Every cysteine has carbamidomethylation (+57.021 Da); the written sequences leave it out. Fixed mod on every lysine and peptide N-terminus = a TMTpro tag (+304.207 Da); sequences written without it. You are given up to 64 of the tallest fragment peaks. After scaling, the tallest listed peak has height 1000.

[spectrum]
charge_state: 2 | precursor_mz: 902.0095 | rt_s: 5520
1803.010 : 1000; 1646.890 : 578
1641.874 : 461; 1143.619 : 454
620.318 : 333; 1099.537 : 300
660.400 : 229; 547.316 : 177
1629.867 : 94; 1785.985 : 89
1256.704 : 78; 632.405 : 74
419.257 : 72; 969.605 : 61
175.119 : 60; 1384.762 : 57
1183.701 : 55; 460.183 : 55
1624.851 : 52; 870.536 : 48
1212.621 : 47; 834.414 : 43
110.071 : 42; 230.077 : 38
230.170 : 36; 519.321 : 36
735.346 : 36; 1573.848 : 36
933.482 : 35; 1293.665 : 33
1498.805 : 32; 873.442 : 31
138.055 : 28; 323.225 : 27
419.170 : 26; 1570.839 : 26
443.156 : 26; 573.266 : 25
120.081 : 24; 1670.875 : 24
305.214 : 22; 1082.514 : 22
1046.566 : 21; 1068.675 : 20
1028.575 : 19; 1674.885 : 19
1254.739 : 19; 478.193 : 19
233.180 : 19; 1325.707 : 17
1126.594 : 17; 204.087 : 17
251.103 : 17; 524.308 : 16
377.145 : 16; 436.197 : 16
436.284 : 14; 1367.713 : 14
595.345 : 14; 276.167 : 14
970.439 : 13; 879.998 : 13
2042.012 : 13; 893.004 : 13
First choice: NQLPLVVDAICTR (high)
Mods: only the fixed ones
Elemental formula: C72[13C]7H136N20[15N]2O23S
Monoisotopic mass: 1802.0045 Da
Share of listed intensity explained: 58%
Cleavages seen: 12 of 12
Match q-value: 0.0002
Residues whose order the peaks leave open: none
Assigned peaks: 1803.010 (p), 1143.619 (y10), 620.318 (y5), 660.400 (b3), 547.316 (b2), 1256.704 (y11), 632.405 (a3), 419.257 (b1), 969.605 (b6), 175.119 (y1), 1384.762 (y12), 1183.701 (b8), 460.183 (int. DAIC), 870.536 (b5), 834.414 (y7), 519.321 (a2), 735.346 (y6), 933.482 (y8), 419.170 (y3-17), 305.214 (intact tag), 1046.566 (y9), 1068.675 (b7), 1254.739 (b9), 1126.594 (y10-17), 524.308 (int. PLVVD), 436.197 (y3), 595.345 (int. PLVVDA), 276.167 (y2), 893.004 (p-18^2)

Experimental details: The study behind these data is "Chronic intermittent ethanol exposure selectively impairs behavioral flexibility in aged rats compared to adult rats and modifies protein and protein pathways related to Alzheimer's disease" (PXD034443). Sample species: Rattus norvegicus. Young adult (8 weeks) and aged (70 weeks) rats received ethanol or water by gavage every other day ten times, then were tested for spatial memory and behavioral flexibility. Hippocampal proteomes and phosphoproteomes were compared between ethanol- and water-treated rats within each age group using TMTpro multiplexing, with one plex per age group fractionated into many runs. Sample details: material: hippocampus; time: young adult (8 weeks old at start); tmt mix: ethanol gavage and water gavage rats; fraction: 7. The peptides come from proteins digested with trypsin. Spectra from Q Exactive HF.